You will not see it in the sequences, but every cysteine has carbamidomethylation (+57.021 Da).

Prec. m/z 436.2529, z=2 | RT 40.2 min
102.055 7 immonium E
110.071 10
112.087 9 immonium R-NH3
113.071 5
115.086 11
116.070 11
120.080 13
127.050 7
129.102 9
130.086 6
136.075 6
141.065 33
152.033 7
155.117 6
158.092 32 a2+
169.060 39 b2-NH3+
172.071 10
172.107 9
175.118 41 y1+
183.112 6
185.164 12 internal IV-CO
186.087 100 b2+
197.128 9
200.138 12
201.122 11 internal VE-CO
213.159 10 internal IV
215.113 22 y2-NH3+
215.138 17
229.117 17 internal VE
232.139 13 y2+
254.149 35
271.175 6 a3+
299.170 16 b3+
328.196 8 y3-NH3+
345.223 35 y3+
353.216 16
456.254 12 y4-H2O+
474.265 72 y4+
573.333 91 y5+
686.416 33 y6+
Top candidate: ANIVEIGR
Est. probability: 0.99
Mods: none
Formula: C37H66N12O12
Monoisotopic mass: 870.4923 Da
Precursor error: -1.2 ppm
Intensity explained: 71%
Cleavages seen: 6 of 7
Species: Brugia malayi
Precursor neutral mass: 870.491 Da
Residues the ladder does not order: A1-N2

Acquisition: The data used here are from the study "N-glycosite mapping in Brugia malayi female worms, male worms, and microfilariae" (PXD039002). The sample analysed here came from Brugia malayi. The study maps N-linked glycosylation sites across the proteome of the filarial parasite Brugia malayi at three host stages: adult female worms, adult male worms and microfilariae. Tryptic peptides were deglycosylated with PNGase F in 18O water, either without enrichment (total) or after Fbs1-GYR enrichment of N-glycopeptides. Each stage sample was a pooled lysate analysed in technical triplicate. Recorded for this sample: material: microfilariae; time: microfilariae; treatment: PNGase F deglycosylation in 18O water; extract: total tryptic peptides (no enrichment). Digested with trypsin. The peptide ions were fragmented by HCD; the mass spectrometer was Q Exactive.